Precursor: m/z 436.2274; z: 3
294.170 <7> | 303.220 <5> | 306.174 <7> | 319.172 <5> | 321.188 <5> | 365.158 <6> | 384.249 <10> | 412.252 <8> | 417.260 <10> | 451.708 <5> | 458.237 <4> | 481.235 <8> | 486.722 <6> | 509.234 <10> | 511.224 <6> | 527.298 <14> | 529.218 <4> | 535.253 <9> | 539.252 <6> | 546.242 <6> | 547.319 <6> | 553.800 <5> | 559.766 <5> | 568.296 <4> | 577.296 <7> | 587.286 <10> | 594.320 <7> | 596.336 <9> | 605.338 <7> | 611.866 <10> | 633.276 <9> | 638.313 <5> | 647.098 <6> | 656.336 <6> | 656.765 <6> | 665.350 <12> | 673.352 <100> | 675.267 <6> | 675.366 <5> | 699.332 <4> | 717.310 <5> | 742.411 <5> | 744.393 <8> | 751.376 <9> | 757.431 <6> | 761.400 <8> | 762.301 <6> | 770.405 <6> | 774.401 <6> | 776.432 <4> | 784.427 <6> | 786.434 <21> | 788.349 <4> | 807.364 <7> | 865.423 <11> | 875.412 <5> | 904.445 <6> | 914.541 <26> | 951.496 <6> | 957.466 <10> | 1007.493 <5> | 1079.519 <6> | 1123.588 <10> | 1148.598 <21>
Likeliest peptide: SASM[Oxidation]KLPDNTVK, 90%
Molecular formula: C54H95N15O20S
Precursor error: +0.4 ppm
Matched intensity: 30%
Bonds covered: 4 of 11
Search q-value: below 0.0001
Precursor neutral mass: 1305.660 Da
Identified fragments: 673.35 (y6), 786.43 (y7), 914.54 (y8), 1148.60 (y10), 656.34 (y6-NH3)

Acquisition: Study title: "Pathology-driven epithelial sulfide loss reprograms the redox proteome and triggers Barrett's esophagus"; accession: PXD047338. The biological material was derived from Homo sapiens. Sample conditions: material: esophageal biopsy. The enzyme used for digestion was trypsin. Measurements were performed with timsTOF Pro 2 as the instrument.